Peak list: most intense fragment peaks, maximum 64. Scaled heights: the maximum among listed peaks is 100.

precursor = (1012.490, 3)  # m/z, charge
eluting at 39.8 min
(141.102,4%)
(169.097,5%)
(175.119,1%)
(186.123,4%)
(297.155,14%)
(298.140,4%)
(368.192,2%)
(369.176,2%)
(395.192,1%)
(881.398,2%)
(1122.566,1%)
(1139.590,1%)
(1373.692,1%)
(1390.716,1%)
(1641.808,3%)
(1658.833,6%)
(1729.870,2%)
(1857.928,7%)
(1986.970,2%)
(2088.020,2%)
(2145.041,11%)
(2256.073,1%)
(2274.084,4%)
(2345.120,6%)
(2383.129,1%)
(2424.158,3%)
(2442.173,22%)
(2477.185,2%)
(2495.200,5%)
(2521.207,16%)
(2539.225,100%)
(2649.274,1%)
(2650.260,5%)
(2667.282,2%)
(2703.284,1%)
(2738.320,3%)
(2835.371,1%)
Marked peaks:
- y1 +R, 175.12
- y10, 1139.59
- y13 +PPG, 1390.72
- y17, 1658.83
- y18 +A, 1729.87
- y20 +GA, 1857.93
- y21 +E, 1986.97
- y22 +T, 2088.02
- y23 +G, 2145.04
- y24 +E, 2274.08
- y25 +A, 2345.12
- y26 +P, 2442.17
- y27 +P, 2539.23
- y28 +Q, 2667.28
- y29 +A, 2738.32
- y30 +P, 2835.37
- b3 +(ac)-SAP, 298.14
- b4 +A, 369.18
- y10-NH3, 1122.57
- y13-NH3, 1373.69
- y17-NH3, 1641.81
- y24-H2O, 2256.07
- y26-H2O, 2424.16
- y27-H2O, 2521.21
- y28-H2O, 2649.27
- y28-NH3, 2650.26
- internal-AP-CO, 141.10
- internal-AP, 169.10
- internal-PAQ, 297.16
- internal-APAQ, 368.19
- internal-PPAE, 395.19
What it could be: {"(ac)-SAPAQPPAEGTEGAAPGGGPPGPPPNTTSNRR": "99%"}
Modified residues: acetylation on the N-terminus; Calculated mass: 3034.4493 Da; Matched intensity: 94%; Cleavages seen: 16 of 31; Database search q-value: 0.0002; Neutral mass: 3034.448 Da; Residues whose order the peaks leave open: S1-A2, G13-A14, P16-G19, P20-G22, P23-R31

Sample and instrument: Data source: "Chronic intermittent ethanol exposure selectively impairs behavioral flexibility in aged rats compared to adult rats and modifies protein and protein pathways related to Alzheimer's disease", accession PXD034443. This sample is of Rattus norvegicus origin. Sample details: material: hippocampus; time: aged (70 weeks old at start); tmt mix: ethanol gavage and water gavage rats; fraction: 23. Digestion of the proteins employed trypsin. Analysis was carried out on Q Exactive HF.